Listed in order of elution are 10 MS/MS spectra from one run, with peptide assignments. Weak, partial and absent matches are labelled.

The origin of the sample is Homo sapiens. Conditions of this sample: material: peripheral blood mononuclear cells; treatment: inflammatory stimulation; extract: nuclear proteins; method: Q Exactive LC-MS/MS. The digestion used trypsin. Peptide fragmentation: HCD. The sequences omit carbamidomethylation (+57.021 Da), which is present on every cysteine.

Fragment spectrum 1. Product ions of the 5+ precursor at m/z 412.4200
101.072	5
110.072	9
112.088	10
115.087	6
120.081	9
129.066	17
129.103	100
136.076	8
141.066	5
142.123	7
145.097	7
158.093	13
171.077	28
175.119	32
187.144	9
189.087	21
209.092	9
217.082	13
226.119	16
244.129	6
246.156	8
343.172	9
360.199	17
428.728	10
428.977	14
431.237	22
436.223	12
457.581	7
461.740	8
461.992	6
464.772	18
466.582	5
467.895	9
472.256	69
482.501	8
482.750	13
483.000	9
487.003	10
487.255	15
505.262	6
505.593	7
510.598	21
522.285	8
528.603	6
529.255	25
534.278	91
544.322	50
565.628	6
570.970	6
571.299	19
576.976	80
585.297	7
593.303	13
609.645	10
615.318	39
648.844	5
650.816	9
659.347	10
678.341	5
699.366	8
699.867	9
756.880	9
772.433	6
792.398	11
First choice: ITDKADTNRDRIDIANAR, probability 99%
Fragment matches:
imm R-NH3	112.088
y1-NH3	158.093
y1	175.119
a2	187.144
internal-TD-CO	189.087
internal-TD	217.082
internal-DK	244.129
y2	246.156
y3-NH3	343.172
y3	360.199
y4	431.237
y8++	464.772
y12+++	472.256
b13+++	505.593
y13+++	510.598
y9++	522.285
y14+++	534.278
y5	544.322
y15+++	576.976
y16+++	615.318
y11-NH3++	648.844
y6	659.347
y12-NH3++	699.366
y12-NH3++ M+1	699.867
y13-NH3++	756.880
y7	772.433
y14-NH3++	792.398

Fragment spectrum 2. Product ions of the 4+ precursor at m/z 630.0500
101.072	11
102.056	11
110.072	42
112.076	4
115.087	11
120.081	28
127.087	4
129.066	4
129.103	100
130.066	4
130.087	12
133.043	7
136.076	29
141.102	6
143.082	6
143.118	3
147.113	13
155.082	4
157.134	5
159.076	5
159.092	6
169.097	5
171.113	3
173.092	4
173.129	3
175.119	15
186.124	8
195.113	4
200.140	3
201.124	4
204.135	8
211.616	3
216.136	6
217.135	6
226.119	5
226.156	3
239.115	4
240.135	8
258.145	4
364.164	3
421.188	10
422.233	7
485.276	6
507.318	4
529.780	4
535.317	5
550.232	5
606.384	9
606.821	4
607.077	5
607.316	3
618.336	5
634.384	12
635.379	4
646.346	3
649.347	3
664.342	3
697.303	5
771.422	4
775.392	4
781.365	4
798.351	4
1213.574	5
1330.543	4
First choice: RHQLVHTGEKPFQ(deam)CTFEGCGK, probability 80%; RHQLVHTGEKPFQCTFEGCGK via the M+1 peak, probability 20%
Fragment matches for the leading candidate:
imm Q	101.072
imm E	102.056
imm H	110.072
imm F	120.081
y1-H2O	129.103
y1-NH3	130.087
imm C(cam)	133.043
y1	147.113
y2-H2O	186.124
y2	204.135
b3++	211.616
y3	364.164
y4	421.188
b3	422.233
a4	507.318
b9++	529.780
b4	535.317
y5	550.232
a5	606.384
b5	634.384
y6	697.303
b6	771.422
y7	798.351

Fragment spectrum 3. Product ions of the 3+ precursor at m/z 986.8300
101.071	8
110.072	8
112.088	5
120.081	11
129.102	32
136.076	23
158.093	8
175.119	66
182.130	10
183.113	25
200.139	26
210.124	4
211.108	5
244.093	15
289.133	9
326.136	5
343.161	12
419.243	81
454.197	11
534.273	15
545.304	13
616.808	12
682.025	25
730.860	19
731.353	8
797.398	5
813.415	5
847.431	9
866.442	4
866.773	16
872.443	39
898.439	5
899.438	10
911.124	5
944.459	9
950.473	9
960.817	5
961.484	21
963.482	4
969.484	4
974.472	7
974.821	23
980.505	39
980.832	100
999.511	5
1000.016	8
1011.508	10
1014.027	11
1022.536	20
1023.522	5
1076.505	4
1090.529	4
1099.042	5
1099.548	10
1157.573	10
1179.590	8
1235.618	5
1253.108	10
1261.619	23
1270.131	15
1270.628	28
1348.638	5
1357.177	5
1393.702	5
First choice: QVDQLTNDKARVEVERDNLAEDIMR via the M+1 peak, probability 90%
Fragment matches:
a1	101.071
imm R-NH3	112.088
y1-NH3	158.093
y1	175.119
a2	200.139
y3++	210.124
b2-NH3	211.108
internal-DQ	244.093
y2-NH3	289.133
b3-NH3	326.136
b3	343.161
y3	419.243
b4-NH3	454.197
y4	534.273
y10++	616.808
y12++	730.860
y7	847.431
y22+++	872.443
y8-NH3	944.459
y8	961.484
precursor-H2O+++	980.505
precursor-NH3+++	980.832
y17-NH3++	1014.027
y17++	1022.536
y9	1076.505
y21-NH3++	1235.618
b22-NH3++	1261.619
b22++	1270.131
b22++ M+1	1270.628
y23-NH3++	1357.177

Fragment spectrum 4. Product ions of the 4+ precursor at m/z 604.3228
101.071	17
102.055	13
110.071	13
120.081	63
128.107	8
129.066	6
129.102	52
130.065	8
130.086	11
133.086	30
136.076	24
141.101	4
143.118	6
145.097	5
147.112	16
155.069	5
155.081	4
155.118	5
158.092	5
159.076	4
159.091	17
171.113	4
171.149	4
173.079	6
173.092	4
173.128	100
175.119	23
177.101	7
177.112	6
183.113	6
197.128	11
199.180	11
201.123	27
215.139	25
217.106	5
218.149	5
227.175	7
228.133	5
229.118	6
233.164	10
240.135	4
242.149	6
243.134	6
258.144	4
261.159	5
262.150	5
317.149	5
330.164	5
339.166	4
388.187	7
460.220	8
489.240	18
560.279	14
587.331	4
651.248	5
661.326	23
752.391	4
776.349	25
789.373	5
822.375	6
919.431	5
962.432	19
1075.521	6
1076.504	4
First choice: TVEINGEKVKLQIWDTAGQER, probability 90%
Fragment matches:
imm Q	101.071
imm E	102.055
y1-NH3	158.092
imm W	159.091
a2	173.128
y1	175.119
b2-H2O	183.113
b2	201.123
b3	330.164
y4	489.240
y5	560.279
y6	661.326
y7	776.349
y8	962.432
y9	1075.521

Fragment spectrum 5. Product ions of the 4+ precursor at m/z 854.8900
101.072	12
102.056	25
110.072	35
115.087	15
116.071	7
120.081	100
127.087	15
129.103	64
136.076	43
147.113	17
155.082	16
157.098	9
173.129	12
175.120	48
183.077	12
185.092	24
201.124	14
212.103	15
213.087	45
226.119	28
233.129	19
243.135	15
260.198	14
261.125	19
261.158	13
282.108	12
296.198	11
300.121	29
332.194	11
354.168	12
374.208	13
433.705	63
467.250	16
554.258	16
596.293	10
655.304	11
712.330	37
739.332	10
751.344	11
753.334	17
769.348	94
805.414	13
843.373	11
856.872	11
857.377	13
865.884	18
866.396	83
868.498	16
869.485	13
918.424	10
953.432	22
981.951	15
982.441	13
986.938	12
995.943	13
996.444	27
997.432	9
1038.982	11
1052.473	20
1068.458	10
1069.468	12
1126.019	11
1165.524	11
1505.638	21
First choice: EAEEEFWYRQHPQPYIFPDSPGGTSYER via the M+1 peak, probability 90%
Fragment matches:
imm Q	101.072
a1	102.056
imm H	110.072
imm F	120.081
internal-PG-CO	127.087
imm Y	136.076
internal-PG	155.082
internal-SP-CO	157.098
y1	175.120
b2-H2O	183.077
internal-SP	185.092
internal-PGG	212.103
internal-PD	213.087
internal-PQ	226.119
internal-PY-CO	233.129
internal-PY	261.125
internal-PDS-H2O	282.108
internal-PDS	300.121
internal-PYI	374.208
y8++	433.705
y4	554.258
y5	655.304
y6	712.330
y7-H2O	751.344
b11++	753.334
y7	769.348
b13-H2O++	856.872
b13-NH3++	857.377
b13++	865.884
y8	866.396
y9	953.432
b15-H2O++	986.938
b15++	995.943
b15++ M+1	996.444
b16++	1052.473
y10	1068.458
y10 M+1	1069.468
b17++	1126.019
y11	1165.524
b11	1505.638

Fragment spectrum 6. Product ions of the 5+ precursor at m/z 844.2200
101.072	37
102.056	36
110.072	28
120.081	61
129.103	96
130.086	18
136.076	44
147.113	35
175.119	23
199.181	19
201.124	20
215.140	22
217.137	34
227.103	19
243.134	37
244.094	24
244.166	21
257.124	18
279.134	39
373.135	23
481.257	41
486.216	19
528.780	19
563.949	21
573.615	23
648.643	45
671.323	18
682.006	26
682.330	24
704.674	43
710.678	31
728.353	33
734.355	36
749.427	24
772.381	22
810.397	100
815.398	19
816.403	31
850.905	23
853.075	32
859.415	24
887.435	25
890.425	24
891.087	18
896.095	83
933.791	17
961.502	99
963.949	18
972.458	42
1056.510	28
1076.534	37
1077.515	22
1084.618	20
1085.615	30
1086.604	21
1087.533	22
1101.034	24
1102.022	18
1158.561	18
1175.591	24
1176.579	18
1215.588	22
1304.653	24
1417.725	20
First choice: LQEEERERRDNYVPEVSALDQEIIEVDPDTKEMLK via the M+1 peak, probability 85%; LQEEERERRDNYVPEVSALDQ(deam)EIIEVDPDTKEMLK, probability 5%
Fragment matches for the leading candidate:
imm Q	101.072
imm E	102.056
y1-H2O	129.103
y1-NH3	130.086
imm Y	136.076
y1	147.113
internal-EI-CO	215.140
internal-PE	227.103
internal-EI	243.134
internal-DQ	244.094
internal-DQE	373.135
y8++	481.257
internal-LDQE	486.216
b15+++	648.643
b10++	671.323
b17+++	710.678
b11++	728.353
b18+++	734.355
y6	749.427
b20+++	810.397
b13-NH3++	850.905
b21+++	853.075
b13++	859.415
b22+++	896.095
b23+++	933.791
y8	961.502
b15-NH3++	963.949
b15++	972.458
b17-H2O++	1056.510
y9	1076.534
y19++	1087.533
b18++	1101.034
y10-NH3	1158.561
y10	1175.591
y11	1304.653
y12	1417.725

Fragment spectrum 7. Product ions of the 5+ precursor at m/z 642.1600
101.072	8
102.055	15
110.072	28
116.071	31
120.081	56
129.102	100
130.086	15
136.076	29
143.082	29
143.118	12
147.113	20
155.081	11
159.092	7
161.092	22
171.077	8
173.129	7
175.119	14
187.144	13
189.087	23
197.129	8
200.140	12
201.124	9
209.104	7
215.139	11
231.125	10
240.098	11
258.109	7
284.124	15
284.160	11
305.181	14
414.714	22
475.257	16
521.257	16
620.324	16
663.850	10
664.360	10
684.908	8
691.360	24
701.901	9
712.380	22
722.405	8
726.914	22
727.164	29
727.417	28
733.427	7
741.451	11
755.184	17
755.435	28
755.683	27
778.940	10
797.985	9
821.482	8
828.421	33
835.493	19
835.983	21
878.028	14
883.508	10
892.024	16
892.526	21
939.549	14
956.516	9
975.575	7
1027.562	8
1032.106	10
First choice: STITSREIQTAVRLLLPGELAKHAVSEGTK via the M+1 peak, probability 85%; STITSREIQ(deam)TAVRLLLPGELAKHAVSEGTK, probability 5%
Fragment matches for the leading candidate:
imm Q	101.072
imm E	102.055
imm H	110.072
y2-NH3++	116.071
y1-H2O	129.102
y1-NH3	130.086
y1	147.113
a2	161.092
b2-H2O	171.077
b2	189.087
y4-NH3++	209.104
internal-PGE	284.124
b3-H2O	284.160
y3	305.181
y8++	414.714
y14+++	475.257
y5	521.257
y6	620.324
y13++	663.850
y7	691.360
y14++	712.380
b13++	722.405
b14++	778.940
y8	828.421
b15++	835.493
b16-NH3++	883.508
b16++	892.024
b16++ M+1	892.526
y9	956.516
y10	1027.562

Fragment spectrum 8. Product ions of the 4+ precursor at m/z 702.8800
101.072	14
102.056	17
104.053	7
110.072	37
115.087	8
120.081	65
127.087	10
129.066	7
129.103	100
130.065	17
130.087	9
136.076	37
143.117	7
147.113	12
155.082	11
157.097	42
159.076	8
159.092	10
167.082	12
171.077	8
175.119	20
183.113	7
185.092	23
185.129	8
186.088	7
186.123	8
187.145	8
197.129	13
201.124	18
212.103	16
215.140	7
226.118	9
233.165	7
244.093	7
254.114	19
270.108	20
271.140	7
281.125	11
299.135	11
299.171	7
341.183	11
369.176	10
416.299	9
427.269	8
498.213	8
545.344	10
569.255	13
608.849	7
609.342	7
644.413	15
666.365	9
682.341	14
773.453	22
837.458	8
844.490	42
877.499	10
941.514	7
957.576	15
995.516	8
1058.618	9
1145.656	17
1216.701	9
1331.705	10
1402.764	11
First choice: GGPSPGDVEAIKNAIANASTLAEVERLK via the M+1 peak, probability 45%; GGPSPGDVEAIKNAIAN(deam)ASTLAEVERLK, probability 40%
Fragment matches for the leading candidate:
imm E	102.056
y1-H2O	129.103
y1-NH3	130.087
y1	147.113
b3	212.103
internal-PGD	270.108
a4	271.140
b4-H2O	281.125
b4	299.135
internal-NAI	299.171
internal-PGDV	369.176
y3	416.299
internal-AIKN	427.269
y4	545.344
internal-PGDVEA	569.255
y11++	608.849
y5	644.413
y6	773.453
y7	844.490
y8	957.576
y9	1058.618
y10	1145.656
y11	1216.701

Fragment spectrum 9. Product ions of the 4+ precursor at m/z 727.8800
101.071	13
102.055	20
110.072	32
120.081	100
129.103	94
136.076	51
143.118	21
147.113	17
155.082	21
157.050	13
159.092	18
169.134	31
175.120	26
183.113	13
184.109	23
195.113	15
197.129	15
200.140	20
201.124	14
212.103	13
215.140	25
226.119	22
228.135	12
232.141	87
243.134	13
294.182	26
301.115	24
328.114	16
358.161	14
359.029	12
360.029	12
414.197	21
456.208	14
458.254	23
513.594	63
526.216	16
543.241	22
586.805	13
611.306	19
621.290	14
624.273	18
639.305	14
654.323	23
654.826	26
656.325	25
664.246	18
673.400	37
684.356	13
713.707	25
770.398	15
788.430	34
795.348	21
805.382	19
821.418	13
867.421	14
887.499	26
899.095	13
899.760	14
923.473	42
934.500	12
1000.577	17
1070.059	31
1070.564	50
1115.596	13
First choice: IEDANLIPPVPDDKFQDLVDAVRAEK via the M+1 peak, probability 80%; IEDAN(deam)LIPPVPDDKFQDLVDAVRAEK, probability 5%
Fragment matches for the leading candidate:
imm Q	101.071
imm E	102.055
imm F	120.081
y1-H2O	129.103
y1	147.113
a2	215.140
b2	243.134
internal-PPV	294.182
internal-DAN	301.115
internal-PDD	328.114
b3	358.161
internal-DANL	414.197
internal-PDDK	456.208
b5-NH3	526.216
b5	543.241
internal-PPVPDD	621.290
b6-NH3	639.305
b6	656.325
y6	673.400
y19+++	713.707
y7	788.430
y8	887.499
y16++	923.473
y9	1000.577
y19++	1070.059
y19++ M+1	1070.564
y10	1115.596

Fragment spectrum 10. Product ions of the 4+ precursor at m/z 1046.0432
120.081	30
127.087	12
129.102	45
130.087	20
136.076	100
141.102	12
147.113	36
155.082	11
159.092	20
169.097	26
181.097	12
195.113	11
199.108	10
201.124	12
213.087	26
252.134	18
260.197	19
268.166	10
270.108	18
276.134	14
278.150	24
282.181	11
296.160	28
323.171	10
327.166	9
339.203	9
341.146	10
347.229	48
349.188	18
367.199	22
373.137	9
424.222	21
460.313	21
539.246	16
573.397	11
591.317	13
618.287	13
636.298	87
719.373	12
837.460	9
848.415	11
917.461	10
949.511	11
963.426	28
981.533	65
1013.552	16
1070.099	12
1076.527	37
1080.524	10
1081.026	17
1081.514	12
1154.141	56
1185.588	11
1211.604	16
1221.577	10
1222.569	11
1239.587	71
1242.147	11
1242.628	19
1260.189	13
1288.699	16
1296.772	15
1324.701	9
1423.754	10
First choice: KSDLFQEDLYPPTAGPDPALTAEEWLGGRDAGPLLISLK, probability 90%
Fragment matches:
imm F	120.081
internal-GP-CO	127.087
y1-H2O	129.102
y1-NH3	130.087
imm Y	136.076
internal-PA-CO	141.102
y1	147.113
internal-GP	155.082
imm W	159.092
internal-PA	169.097
internal-PP	195.113
b2-NH3	199.108
internal-IS	201.124
internal-PD	213.087
y2	260.197
internal-GPL	268.166
internal-GPD	270.108
internal-FQ	276.134
internal-PAL	282.181
b5++	296.160
internal-PTAG	327.166
internal-AGPL	339.203
internal-AGPD	341.146
y3	347.229
internal-PPTA	367.199
internal-QED	373.137
internal-PPTAG	424.222
y4	460.313
internal-PTAGPD	539.246
y5	573.397
b5	591.317
b6	719.373
b7	848.415
y29+++	981.533
y19++	1013.552
y20++	1070.099
b9	1076.527
y22++	1154.141
a10	1211.604
b10-H2O	1221.577
b10-NH3	1222.569
b10	1239.587
y24++	1260.189
y25++	1288.699
y13	1296.772